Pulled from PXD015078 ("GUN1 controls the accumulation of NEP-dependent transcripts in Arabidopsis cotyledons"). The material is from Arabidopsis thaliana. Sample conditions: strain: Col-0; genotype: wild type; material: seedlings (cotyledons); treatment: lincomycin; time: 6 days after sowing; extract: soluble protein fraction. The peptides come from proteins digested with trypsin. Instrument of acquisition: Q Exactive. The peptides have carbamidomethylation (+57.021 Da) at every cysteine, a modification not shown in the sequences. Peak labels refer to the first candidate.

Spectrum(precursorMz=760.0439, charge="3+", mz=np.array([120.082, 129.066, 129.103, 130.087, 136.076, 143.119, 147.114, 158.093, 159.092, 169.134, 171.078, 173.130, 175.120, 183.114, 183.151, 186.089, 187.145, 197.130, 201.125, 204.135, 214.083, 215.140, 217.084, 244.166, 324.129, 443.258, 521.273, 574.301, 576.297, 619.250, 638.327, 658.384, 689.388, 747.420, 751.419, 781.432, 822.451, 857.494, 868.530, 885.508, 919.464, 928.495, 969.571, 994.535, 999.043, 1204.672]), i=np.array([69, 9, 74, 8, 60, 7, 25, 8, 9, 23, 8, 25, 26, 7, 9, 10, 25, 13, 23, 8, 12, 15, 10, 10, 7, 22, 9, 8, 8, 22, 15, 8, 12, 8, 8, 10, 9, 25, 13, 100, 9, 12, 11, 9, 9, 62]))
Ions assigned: y1 +R 175.120, y5 576.297, y6 +I 689.388, y8 +PV 885.508, y8^2 443.258, y11 +GYV 1204.672, b2 +TV 201.125, y1-NH3 158.093, b2-H2O 183.114, a2 173.130, Imm-Y 136.076
Proposed peptide: TVGNEVDEETGYVPVICGIAR, probability 0.90
PTMs: only the fixed ones; Formula: C97H156N26O35S; Error: +6.6 ppm; Bonds covered: 6 of 20; Observed mass: 2277.110 Da; Stretches of unproven order: T1-V2, G3-T10, G11-V13, P14-V15, C17-A20